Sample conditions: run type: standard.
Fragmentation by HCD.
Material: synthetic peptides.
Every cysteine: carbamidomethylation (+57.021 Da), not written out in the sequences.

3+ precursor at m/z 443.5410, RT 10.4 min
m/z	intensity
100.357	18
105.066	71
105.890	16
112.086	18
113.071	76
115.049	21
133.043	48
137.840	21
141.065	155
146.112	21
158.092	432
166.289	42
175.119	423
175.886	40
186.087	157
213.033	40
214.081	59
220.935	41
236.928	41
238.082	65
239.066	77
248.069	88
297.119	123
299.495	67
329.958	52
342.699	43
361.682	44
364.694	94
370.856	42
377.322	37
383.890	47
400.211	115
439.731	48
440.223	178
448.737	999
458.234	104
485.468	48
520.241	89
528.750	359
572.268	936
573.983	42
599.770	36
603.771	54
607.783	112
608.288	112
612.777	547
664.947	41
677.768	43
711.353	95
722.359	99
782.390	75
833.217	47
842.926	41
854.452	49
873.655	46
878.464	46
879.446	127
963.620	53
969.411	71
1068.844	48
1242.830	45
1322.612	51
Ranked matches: {"NASCPAGGRPADR": "99%"}
Mods: only the fixed ones
Formula: C51H85N21O19S
Monoisotopic mass: 1327.6051 Da
Error: -3.0 ppm
Cleavages seen: 9 of 12
Order not fixed by the main ion series: G7-R9, P10-A11
Fragment matches: 175.119 = y1 | 458.234 = y4 | 364.694 = y7^2 | 400.211 = y8^2 | 448.737 = y9^2 | 528.750 = y10^2 | 572.268 = y11^2 | 607.783 = y12^2 | 186.087 = b2 | 520.241 = b11^2 | 440.223 = y4-H2O | 711.353 = y7-NH3 | 782.390 = y8-NH3 | 878.464 = y9-H2O | 879.446 = y9-NH3 | 439.731 = y9-H2O^2 | 158.092 = a2 | 115.049 = int GG | 248.069 = int SC | 112.086 = immonium R-NH3 | 133.043 = immonium C(cam) | 608.288 = y12^2 iso1